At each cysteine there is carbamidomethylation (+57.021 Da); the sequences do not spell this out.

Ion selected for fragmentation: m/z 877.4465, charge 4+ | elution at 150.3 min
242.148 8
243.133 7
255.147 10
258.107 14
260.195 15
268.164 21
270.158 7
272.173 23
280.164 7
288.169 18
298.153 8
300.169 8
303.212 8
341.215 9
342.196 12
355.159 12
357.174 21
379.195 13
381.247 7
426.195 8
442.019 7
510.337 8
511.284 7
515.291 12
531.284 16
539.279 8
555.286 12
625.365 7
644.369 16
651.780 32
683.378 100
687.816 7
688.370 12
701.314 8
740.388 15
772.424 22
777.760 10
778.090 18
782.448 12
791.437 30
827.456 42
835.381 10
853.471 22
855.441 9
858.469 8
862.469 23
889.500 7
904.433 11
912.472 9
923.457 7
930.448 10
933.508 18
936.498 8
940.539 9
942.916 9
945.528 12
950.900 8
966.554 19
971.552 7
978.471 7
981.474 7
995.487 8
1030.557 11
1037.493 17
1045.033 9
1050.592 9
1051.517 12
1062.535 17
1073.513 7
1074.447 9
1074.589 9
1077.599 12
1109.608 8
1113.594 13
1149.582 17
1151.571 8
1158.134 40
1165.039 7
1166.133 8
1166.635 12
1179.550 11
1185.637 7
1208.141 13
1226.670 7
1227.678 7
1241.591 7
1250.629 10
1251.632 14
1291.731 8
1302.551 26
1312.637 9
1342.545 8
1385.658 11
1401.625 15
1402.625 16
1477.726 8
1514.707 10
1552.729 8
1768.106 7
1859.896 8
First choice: VQEPVALFSDWLYVGHIDEFMTFVPAPDRK
Match probability: 0.90
PTMs: none
Chemical formula: C165H240N38O45S
Calculated mass: 3505.7380 Da
Mass error: +5.4 ppm
Bond coverage: 10 of 29
From protein: protein-arginine deiminase (PADI1, A0A671YIK1)
Location: 484-513
Protein's organism: Sparus aurata
Fragment assignments:
* 303.212 = y2
* 342.196 = y6(2+)
* 357.174 = b3
* 515.291 = y4
* 683.378 = y6
* 782.448 = y7
* 912.472 = y8-17
* 930.448 = y16(2+)
* 1030.557 = y9
* 1165.039 = b20-17(2+)
* 1385.658 = y23(2+)
* 1477.726 = y25(2+)
* 1552.729 = y13
* 1859.896 = y16

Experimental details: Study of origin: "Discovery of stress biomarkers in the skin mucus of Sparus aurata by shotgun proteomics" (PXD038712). Species of origin: Sparus aurata. Gilthead seabream were exposed to mild and more intense levels of different stressors (overcrowding, repeated net-handling, hypoxia) in triplicate tanks, with four fish per tank sampled. Skin mucus proteomes were profiled by shotgun proteomics to find minimally invasive stress biomarkers and stress-related pathway changes. Experimental condition: material: skin mucus; treatment: hypoxia. Digest: trypsin. What were the spectra measured on? Q Exactive.